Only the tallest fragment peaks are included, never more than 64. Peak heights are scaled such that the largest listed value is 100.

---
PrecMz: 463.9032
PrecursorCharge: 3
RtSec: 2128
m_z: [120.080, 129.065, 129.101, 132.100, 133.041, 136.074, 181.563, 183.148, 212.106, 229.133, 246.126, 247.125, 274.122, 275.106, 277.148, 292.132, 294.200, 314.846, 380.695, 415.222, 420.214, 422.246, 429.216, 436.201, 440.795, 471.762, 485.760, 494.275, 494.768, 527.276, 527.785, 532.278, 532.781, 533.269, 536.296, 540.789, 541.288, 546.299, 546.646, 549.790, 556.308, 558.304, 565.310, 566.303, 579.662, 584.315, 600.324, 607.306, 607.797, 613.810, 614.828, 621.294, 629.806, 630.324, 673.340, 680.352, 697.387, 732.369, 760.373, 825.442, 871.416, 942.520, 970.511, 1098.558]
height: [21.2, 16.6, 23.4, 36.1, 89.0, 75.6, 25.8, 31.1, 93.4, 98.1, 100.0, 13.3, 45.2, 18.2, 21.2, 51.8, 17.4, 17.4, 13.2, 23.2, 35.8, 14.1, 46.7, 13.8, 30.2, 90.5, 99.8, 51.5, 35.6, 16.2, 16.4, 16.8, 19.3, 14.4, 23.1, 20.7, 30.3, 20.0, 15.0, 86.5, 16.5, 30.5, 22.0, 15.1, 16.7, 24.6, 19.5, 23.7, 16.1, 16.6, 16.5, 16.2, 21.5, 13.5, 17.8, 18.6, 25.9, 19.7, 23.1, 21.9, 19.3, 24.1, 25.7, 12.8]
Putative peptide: C[+57.0215]IKRDSPIQC[+57.0215]I
Posterior probability: 0.99
Error: -1.9 ppm
Cleavages seen: 7 of 10
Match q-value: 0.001
Taxon: Homo sapiens
Precursor neutral mass: 1388.688 Da
Residues the ladder does not order: C1-I2, K3-D5
Marked peaks:
* 132.10 = y1
* 133.04 = a1
* 246.13 = a2
* 274.12 = b2
* 292.13 = y2
* 380.70 = b6 2+
* 420.21 = b7-H2O 2+
* 429.22 = b7 2+
* 485.76 = b8 2+
* 533.27 = y4
* 540.79 = b9-H2O 2+
* 541.29 = b4-NH3
* 549.79 = b9 2+
* 621.29 = b10-NH3 2+
* 629.81 = b10 2+
* 630.32 = y5
* 673.34 = b5
* 760.37 = b6
* 942.52 = a8
* 970.51 = b8
* 1098.56 = b9

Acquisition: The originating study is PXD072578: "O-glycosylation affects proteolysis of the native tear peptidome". This sample is of Homo sapiens origin. Sample details: material: tear fluid; extract: endogenous peptides (10 kDa filtrate). The workflow contained no protease digestion step. Tandem mass spectra were obtained on Orbitrap Eclipse by means of HCD fragmentation.